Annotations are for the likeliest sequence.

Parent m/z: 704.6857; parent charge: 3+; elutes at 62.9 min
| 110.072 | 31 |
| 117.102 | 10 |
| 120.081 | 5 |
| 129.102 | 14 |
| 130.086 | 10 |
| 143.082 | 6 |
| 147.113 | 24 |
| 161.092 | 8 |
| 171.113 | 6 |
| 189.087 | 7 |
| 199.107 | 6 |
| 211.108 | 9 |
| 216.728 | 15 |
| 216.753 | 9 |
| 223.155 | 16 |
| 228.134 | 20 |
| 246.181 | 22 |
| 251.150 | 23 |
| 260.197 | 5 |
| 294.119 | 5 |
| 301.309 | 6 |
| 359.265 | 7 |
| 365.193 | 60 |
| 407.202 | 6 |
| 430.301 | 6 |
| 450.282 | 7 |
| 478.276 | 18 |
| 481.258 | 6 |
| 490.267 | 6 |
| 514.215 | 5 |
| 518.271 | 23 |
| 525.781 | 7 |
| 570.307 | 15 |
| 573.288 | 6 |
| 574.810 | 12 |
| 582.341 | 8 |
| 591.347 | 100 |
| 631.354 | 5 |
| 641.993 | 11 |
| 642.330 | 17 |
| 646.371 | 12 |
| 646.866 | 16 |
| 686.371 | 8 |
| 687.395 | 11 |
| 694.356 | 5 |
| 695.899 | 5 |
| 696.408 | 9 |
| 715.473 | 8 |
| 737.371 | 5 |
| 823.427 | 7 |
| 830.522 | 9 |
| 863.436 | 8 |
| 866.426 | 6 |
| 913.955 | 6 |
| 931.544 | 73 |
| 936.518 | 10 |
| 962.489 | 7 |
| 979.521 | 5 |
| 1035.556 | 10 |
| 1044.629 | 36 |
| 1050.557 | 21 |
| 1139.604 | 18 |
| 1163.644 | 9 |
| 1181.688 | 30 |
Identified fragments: 129.10 y_1-H2O; 130.09 y_1-NH3; 147.11 y_1; 161.09 a_2; 189.09 b_2; 570.31 y_10++; 641.99 y_18+++; 642.33 y_18+++ isotope; 863.44 y_16++; 913.96 y_17++; 962.49 y_18++; 1139.60 y_10
Ranked matches:
1) STPTAEDVTAPLVDERAPDK (prob. 0.90)
Mass error: -1.4 ppm
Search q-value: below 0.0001
From protein: Microtubule-associated protein tau (Mapt, P10637)
Position in protein: 57-76
Species: Mus musculus

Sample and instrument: In terms of species, the sample is from Mus musculus. Recorded for this sample: strain: C57BL/10J; extract: SDS lysate, MED FASP LysC and trypsin digest. Digestion enzyme: trypsin. The fragmentation method was HCD, and the measurements were made on Q Exactive HF.